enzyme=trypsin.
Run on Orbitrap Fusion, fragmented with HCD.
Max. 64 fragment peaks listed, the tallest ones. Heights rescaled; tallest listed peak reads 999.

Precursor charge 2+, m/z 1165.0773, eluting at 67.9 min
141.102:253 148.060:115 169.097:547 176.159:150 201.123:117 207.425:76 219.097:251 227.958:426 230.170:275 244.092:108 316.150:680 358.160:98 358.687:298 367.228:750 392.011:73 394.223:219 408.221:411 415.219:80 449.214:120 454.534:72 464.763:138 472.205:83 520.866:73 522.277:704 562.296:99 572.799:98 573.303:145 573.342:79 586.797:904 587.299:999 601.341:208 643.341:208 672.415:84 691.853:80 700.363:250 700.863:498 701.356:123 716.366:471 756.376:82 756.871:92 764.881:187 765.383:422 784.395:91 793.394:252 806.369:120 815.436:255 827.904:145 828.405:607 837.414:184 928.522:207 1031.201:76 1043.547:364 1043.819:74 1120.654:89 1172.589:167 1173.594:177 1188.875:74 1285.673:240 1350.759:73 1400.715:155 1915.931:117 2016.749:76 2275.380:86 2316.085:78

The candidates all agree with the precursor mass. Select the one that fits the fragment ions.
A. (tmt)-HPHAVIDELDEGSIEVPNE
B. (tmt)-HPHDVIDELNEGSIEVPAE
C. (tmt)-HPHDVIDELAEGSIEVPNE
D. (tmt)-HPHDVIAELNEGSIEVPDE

It is B, (tmt)-HPHDVIDELNEGSIEVPAE. Matched b and y ions per candidate: 4 for A, 16 for B, 11 for C and 6 for D.

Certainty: 0.99
Fragment ions: 367.228 b1+, 316.150 y3+, 828.405 b13-NH3++, 716.366 b4+, 1043.547 b7+, 230.170 whole tag, 815.436 b5+, 793.394 b12++, 219.097 y2+, 700.363 b10++, 1285.673 b9+, 601.341 b3+, 643.341 b9++, 928.522 b6+, 764.881 b11++, 1173.594 b8+ 13C, 1172.589 b8+, 827.904 b13-H2O++, 449.214 internal-PHDV, 148.060 y1+, 562.296 internal-PHDVI, 358.160 internal-IDE, 756.871 b11-NH3++ 13C, 784.395 b12-H2O++, 472.205 internal-DELN, 756.376 b11-NH3++, 415.219 y4+, 691.853 b10-NH3++, 573.342 a3+